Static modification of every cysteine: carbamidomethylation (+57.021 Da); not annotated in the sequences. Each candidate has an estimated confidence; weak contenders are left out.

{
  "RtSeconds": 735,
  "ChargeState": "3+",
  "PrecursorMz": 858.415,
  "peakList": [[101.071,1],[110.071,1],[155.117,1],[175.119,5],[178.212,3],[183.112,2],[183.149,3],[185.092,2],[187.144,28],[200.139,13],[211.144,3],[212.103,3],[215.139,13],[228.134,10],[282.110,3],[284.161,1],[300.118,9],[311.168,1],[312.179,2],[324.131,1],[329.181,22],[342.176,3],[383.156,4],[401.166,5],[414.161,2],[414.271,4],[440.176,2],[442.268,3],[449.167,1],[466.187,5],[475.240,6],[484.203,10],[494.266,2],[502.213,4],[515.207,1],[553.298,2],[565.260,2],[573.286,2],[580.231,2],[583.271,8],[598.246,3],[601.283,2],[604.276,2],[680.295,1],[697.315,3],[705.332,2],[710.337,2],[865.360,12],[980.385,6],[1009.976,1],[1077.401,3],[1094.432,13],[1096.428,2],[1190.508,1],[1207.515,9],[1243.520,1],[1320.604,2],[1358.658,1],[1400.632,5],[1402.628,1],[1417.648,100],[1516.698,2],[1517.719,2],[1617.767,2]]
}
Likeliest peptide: TININPSDTTVPLLNDCTEYHR (99%)
Formula: C109H173N31O39S; Explained intensity: 81%; Cleavages seen: 15 of 21; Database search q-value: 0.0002; Order not shown by the fragments: T1-I2, N5-T9, T10-V11
Annotated peaks:
175.12 y1 +R
312.18 y2 +H
475.24 y3 +Y
604.28 y4 +E
705.33 y5 +T
865.36 y6 +C
980.39 y7 +D
1094.43 y8 +N
1207.52 y9 +L
1320.60 y10 +L
1417.65 y11 +P
1617.77 y13 +TV
215.14 b2 +TI
329.18 b3 +N
442.27 b4 +I
1077.40 y8-NH3
1400.63 y11-NH3
311.17 b3-H2O
187.14 a2
414.27 a4
183.15 internal PL-CO
185.09 internal PS
200.14 internal IN-CO
211.14 internal PL
212.10 internal NP
228.13 internal IN
282.11 internal PSD-H2O
300.12 internal PSD
342.18 internal NIN
401.17 internal PSDT
414.16 internal NPSD
502.21 internal PSDTT
553.30 internal PLLND
601.28 internal PSDTTV
110.07 imm(H)

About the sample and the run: Digested with trypsin. The mass spectrometer was Orbitrap Fusion Lumos.